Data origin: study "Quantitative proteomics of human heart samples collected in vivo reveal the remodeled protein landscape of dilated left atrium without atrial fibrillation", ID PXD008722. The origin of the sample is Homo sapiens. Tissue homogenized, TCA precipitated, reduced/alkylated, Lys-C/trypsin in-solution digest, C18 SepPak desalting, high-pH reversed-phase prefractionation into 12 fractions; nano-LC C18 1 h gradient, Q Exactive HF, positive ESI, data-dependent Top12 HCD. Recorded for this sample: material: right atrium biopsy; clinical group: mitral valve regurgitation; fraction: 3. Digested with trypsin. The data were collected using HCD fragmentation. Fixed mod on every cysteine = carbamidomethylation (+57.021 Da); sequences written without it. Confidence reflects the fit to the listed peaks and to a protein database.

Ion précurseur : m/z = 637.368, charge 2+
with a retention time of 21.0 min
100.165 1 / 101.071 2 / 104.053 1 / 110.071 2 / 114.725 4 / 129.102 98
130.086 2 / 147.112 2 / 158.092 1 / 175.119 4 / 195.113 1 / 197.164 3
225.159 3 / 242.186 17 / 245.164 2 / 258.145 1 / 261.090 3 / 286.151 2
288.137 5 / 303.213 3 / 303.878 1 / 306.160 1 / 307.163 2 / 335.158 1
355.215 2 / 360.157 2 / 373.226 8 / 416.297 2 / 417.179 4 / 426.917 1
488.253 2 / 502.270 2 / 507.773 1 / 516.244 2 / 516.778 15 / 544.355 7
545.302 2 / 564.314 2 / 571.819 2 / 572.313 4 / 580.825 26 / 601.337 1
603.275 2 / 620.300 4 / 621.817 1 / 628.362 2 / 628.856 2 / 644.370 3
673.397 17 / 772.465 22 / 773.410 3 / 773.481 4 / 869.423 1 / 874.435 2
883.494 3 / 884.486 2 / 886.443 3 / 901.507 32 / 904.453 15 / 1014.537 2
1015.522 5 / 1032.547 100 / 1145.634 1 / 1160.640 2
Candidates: {"LKMEVEQLRK": "99%"}
Mods: none | Elemental formula: C55H100N16O16S | Bond coverage: 9 of 9 | Protein's organism: Homo sapiens
Fragment annotation:
ion	m/z
Imm-Q	101.071
Imm-M	104.053
y(1)-H2O	129.102
y(1)-NH3	130.086
y(1)	147.112
b(2)-NH3	225.159
b(2)	242.186
int(ME)	261.090
y(2)	303.213
b(3)-H2O	355.215
int(MEV)	360.157
b(3)	373.226
y(3)	416.297
int(KMEV)	488.253
b(4)	502.270
y(8)-H2O^2	507.773
y(8)^2	516.778
y(4)	544.355
b(9)^2	564.314
y(9)-H2O^2	571.819
y(9)-NH3^2	572.313
y(9)^2	580.825
b(5)	601.337
precursor-H2O^2	628.362
precursor-NH3^2	628.856
y(5)	673.397
y(6)	772.465
y(7)-H2O	883.494
y(7)-NH3	884.486
y(7)	901.507
y(8)-H2O	1014.537
y(8)-NH3	1015.522
y(8)	1032.547
y(9)	1160.640